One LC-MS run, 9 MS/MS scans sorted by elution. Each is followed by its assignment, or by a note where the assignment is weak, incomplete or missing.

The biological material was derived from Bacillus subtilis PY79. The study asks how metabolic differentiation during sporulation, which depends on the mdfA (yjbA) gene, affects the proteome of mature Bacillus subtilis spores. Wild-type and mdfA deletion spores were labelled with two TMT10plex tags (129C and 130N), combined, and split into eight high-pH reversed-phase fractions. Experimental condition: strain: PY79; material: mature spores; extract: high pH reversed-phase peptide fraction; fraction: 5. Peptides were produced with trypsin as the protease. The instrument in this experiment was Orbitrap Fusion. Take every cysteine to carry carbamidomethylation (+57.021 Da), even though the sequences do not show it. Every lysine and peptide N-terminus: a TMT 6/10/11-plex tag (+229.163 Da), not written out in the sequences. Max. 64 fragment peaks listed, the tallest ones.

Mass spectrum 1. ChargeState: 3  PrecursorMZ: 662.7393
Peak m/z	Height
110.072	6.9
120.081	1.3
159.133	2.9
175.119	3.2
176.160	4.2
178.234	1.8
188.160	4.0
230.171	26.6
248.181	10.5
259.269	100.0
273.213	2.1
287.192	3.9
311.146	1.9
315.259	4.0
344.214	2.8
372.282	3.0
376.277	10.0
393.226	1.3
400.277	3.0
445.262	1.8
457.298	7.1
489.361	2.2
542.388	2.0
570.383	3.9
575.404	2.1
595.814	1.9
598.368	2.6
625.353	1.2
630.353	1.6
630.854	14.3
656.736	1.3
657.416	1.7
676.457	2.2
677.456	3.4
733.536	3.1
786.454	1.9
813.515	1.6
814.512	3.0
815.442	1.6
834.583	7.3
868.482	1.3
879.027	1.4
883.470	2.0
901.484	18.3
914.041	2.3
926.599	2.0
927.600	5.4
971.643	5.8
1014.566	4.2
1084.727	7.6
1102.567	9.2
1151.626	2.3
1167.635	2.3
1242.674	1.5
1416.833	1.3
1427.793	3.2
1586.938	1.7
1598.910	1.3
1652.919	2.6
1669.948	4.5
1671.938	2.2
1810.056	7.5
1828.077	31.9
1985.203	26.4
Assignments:
ion	m/z
y1	376.277
y2	733.536
y3	834.583
y4	971.643
y5	1084.727
b1	287.192
b2	400.277
b3	457.298
b4	570.383
b5	657.416
b6	786.454
b7	901.484
b8	1014.566
b9	1151.626
b7-18	883.470
a2	372.282
a4	542.388
precursor-17^3+	656.736
precursor	1985.203
immonium H	110.072
intact tag	230.171
Putative IDs:
#1 GLGISEDLHTKK at M+1 0.99

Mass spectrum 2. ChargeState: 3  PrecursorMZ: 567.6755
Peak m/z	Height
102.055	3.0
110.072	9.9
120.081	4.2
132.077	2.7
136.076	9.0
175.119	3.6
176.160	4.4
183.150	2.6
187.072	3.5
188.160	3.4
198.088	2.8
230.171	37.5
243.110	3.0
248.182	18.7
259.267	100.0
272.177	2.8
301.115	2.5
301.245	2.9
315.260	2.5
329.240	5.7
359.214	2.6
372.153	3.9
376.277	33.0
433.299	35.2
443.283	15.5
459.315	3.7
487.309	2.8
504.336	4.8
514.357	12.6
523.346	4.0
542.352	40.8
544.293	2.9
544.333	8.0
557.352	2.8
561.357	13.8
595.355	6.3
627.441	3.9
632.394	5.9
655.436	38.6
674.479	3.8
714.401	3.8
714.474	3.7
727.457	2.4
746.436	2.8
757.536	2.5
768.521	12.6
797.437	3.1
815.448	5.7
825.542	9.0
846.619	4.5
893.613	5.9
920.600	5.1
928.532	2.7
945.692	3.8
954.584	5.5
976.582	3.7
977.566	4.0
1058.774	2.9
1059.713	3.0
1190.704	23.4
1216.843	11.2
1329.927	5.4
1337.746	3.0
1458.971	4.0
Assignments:
ion	m/z
y1	376.277
y2	433.299
y3	561.357
y4	632.394
y5	746.436
b1	329.240
b2	443.283
b3	542.352
b4	655.436
b5	768.521
b6	825.542
b7	954.584
y3-17	544.333
a1	301.245
a3	514.357
a4	627.441
int GE	187.072
int GEN	301.115
int GENA	372.153
immonium E	102.055
intact tag	230.171
Putative IDs:
#1 VNVIIGENAQGK at M+1 0.99

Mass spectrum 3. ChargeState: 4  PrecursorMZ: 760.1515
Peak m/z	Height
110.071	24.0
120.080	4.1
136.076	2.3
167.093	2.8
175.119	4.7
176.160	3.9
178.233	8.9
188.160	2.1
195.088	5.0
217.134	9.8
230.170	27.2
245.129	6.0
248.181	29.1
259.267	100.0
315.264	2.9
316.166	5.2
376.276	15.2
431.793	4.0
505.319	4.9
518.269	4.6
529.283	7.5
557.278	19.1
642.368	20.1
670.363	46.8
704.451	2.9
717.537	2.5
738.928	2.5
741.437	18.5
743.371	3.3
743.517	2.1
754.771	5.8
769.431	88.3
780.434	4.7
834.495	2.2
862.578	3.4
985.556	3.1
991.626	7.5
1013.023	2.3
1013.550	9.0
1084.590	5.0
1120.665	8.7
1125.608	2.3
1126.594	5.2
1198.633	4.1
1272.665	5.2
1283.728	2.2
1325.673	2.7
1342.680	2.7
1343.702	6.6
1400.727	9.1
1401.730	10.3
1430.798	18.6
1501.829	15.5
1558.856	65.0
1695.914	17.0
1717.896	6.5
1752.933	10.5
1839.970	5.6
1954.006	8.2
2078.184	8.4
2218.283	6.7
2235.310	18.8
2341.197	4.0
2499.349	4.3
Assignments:
ion	m/z
y1	376.276
y2	505.319
y3	862.578
y3^2+	431.793
y4	991.626
y5	1120.665
y6	1283.728
y6^2+	642.368
y7	1430.798
y8	1501.829
y9	1558.856
y10	1695.914
y11	1752.933
y12	1839.970
y13	1954.006
y14^2+	1013.023
b3	557.278
b4	670.363
b5	769.431
b7	1013.550
b8	1084.590
b9	1198.633
b11	1342.680
a3	529.283
a5	741.437
a7	985.556
int GH-28	167.093
int GH	195.088
int PF-28	217.134
int PF	245.129
int PFA	316.166
immonium H	110.071
immonium F	120.080
immonium Y	136.076
intact tag	230.170
Putative IDs:
#1 Q(-17.03)SELVPFANSGHGAFYEEKEK 0.70
#2 another sequence or form 0.30

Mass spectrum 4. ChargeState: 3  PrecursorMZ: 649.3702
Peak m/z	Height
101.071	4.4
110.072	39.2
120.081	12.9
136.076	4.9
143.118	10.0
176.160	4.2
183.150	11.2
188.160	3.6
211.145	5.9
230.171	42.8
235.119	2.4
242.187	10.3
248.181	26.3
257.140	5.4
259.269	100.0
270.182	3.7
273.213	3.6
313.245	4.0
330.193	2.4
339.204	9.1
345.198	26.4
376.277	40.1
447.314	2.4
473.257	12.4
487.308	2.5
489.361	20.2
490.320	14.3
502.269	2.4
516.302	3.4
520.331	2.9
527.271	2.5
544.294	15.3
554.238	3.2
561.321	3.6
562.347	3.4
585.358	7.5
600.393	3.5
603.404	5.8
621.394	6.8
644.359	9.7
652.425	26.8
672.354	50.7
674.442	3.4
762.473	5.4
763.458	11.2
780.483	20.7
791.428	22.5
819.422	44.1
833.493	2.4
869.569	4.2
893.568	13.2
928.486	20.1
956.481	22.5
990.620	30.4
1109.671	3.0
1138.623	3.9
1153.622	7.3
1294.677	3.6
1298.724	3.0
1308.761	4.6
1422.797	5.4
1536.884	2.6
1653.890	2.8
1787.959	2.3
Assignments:
ion	m/z
y1	376.277
y2	489.361
y3	652.425
y4	780.483
y5	893.568
y6	990.620
b1	345.198
b2	473.257
b3	544.294
b4	672.354
b5	819.422
b6	956.481
b7^2+	527.271
b9	1294.677
y4-18	762.473
y4-17	763.458
a3	516.302
a4	644.359
a5	791.428
a6	928.486
int PL-28	183.150
int PL	211.145
int HP	235.119
int PLQ	339.204
int PLQY	502.269
immonium Q	101.071
immonium H	110.072
immonium F	120.081
immonium Y	136.076
intact tag	230.171
Putative IDs:
#1 N(+0.98)QAQFHPLQYLK 0.99

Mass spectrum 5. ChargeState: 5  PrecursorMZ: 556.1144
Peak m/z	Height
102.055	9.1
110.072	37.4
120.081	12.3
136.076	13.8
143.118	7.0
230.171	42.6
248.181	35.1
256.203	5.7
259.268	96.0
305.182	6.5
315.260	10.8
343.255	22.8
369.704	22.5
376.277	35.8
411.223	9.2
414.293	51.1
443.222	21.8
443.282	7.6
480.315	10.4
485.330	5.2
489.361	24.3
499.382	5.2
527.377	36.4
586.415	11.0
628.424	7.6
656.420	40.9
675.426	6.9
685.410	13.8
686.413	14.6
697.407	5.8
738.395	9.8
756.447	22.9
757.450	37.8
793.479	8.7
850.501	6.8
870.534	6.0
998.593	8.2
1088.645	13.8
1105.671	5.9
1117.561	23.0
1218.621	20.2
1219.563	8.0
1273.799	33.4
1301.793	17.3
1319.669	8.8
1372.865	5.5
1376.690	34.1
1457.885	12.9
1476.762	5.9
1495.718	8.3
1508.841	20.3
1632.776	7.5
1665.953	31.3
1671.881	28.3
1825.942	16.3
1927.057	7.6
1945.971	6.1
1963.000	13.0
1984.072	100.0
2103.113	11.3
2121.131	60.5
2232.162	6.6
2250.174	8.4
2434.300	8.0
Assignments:
ion	m/z
y1	376.277
y2	489.361
y4	675.426
y9	1218.621
y10	1319.669
y11	1376.690
y14	1671.881
y16	1927.057
y17	1984.072
y18	2121.131
y19	2250.174
y21	2434.300
b1	343.255
b2	414.293
b3	527.377
b4	656.420
b5	793.479
b6	850.501
b8	1105.671
b10	1301.793
b12	1457.885
y18-18	2103.113
y19-18	2232.162
b8-17	1088.645
a1	315.260
a3	499.382
a4	628.424
a10	1273.799
immonium E	102.055
immonium H	110.072
immonium F	120.081
intact tag	230.171
Putative IDs:
#1 IALEHGVRPVVGTTGFSEADLK, carrying a sodium ion in place of a proton (+21.982 Da) at an undetermined site 0.90

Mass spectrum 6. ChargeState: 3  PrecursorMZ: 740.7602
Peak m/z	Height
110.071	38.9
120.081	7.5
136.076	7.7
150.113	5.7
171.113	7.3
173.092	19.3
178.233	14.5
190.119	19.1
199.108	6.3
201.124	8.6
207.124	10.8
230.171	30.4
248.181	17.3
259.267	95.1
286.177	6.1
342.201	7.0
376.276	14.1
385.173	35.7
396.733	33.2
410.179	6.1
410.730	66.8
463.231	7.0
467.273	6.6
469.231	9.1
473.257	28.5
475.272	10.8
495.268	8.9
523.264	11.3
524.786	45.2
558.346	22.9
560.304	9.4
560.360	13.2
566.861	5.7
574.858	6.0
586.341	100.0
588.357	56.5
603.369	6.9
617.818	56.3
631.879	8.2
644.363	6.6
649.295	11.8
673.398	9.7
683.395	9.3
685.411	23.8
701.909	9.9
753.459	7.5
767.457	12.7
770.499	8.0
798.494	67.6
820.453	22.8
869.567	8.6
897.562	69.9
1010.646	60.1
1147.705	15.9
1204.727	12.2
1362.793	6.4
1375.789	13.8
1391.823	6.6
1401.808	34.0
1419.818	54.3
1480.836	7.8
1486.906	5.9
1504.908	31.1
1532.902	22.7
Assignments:
ion	m/z
y1	376.276
y3	588.357
y5	820.453
y5^2+	410.730
y8^2+	560.304
b2	473.257
b3	586.341
a3	558.346
intact tag	230.171
Putative IDs:
#1 DQLKRIEGTMPDK at M+2 0.75
#2 another sequence or form 0.25

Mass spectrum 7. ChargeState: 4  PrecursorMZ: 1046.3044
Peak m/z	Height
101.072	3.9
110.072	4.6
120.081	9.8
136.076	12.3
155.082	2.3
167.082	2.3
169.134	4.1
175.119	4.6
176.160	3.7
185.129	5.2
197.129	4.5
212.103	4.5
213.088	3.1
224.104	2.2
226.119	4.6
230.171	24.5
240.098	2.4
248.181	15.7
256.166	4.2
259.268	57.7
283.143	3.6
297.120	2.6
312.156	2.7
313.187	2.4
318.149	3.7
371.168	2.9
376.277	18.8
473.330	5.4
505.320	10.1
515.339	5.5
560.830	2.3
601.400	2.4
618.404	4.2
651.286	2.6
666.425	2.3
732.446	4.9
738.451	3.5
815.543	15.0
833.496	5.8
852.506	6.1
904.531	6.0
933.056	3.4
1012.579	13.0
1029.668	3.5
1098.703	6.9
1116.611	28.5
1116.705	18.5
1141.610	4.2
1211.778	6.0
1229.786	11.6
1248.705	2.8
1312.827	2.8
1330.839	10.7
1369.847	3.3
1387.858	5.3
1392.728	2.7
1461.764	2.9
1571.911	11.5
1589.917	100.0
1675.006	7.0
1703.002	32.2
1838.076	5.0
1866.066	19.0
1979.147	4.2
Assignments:
ion	m/z
y1	376.277
y2	505.320
y3	618.404
y4	732.446
y5	833.496
y6	904.531
y8	1116.611
y10	1392.728
b3	815.543
b5	1029.668
b5^2+	515.339
b6	1116.705
b7	1229.786
b8	1330.839
b9	1387.858
b11	1589.917
b12	1703.002
b13	1866.066
b14	1979.147
b6-18	1098.703
b7-18	1211.778
b8-18	1312.827
b9-18	1369.847
b11-18	1571.911
a12	1675.006
a13	1838.076
int GP	155.082
int PN	212.103
int PD	213.088
immonium F	120.081
immonium Y	136.076
intact tag	230.171
Putative IDs:
#1 KIDTLSITGSDLYLGPNNTYYFEPDATNLEK at M+2 0.70
#2 KIDTLSITGSDLYLGPN(+0.98)NTYYFEPDATNLEK at M+1 0.15
#3 KIDTLSITGSDLYLGPNN(+0.98)TYYFEPDATNLEK at M+1 0.15
A deamidated peptide is hard to tell from a heavier isotope of the unmodified one.

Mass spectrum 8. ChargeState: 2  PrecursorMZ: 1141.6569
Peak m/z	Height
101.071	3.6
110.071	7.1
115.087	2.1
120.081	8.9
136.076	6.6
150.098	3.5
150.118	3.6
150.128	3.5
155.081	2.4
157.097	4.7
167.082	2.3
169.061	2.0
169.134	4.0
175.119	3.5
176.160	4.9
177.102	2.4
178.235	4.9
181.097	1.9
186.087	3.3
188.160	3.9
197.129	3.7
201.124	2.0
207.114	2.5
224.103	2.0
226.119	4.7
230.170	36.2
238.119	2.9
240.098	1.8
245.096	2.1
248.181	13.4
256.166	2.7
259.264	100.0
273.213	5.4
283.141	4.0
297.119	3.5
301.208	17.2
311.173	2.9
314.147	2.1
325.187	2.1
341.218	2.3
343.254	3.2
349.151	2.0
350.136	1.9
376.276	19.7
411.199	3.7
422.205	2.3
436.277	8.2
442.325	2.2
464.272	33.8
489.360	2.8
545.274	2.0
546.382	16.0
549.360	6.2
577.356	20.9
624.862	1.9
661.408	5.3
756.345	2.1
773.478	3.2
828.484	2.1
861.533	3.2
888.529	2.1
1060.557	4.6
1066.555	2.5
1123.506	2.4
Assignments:
ion	m/z
y1	376.276
y2	489.360
y3	546.382
y4	661.408
y6	861.533
b1	301.208
b2	464.272
b3	577.356
b5	773.478
a1	273.213
a2	436.277
a3	549.360
int PVN	311.173
int NSF	349.151
int PVNSF	545.274
immonium F	120.081
immonium Y	136.076
intact tag	230.170
Putative IDs:
#1 AYLPVNSFLGETVDGIK at M+1 0.90

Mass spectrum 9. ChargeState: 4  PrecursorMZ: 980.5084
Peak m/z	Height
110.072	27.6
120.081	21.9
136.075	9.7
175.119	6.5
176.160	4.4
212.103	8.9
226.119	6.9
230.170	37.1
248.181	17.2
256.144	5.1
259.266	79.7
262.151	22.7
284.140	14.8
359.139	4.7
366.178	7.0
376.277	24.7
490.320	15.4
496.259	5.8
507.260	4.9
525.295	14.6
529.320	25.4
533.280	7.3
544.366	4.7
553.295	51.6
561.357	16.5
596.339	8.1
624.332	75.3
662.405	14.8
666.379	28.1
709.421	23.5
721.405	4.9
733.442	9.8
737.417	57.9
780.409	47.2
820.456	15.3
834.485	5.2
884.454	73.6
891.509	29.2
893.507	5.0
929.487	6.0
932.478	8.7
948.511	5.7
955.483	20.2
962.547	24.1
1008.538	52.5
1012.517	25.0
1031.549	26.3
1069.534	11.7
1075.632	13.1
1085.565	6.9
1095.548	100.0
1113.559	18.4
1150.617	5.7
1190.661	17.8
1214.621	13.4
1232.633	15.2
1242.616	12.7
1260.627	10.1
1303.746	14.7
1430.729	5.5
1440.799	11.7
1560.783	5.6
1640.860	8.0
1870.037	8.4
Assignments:
ion	m/z
y1	376.277
y2	490.320
y3	561.357
y4	662.405
y5	733.442
y6	834.485
y7	891.509
y8	962.547
y9	1075.632
y10	1190.661
y11	1303.746
y12	1440.799
b3	553.295
b4	624.332
b5	737.417
b6	884.454
b7	955.483
b8	1012.517
b9	1113.559
b10	1260.627
b12	1430.729
y9-18^2+	529.320
b6-64	820.456
b8-64	948.511
b9-18	1095.548
b10-18	1242.616
a3	525.295
a4	596.339
a5	709.421
a9	1085.565
a10	1232.633
int PW-28	256.144
int PW	284.140
int HLD	366.178
immonium H	110.072
immonium F	120.081
intact tag	230.170
Putative IDs:
#1 EGHAIM(+15.99)AGTFLGEFAESTPWVHLDIAGTATANK at M+2 0.99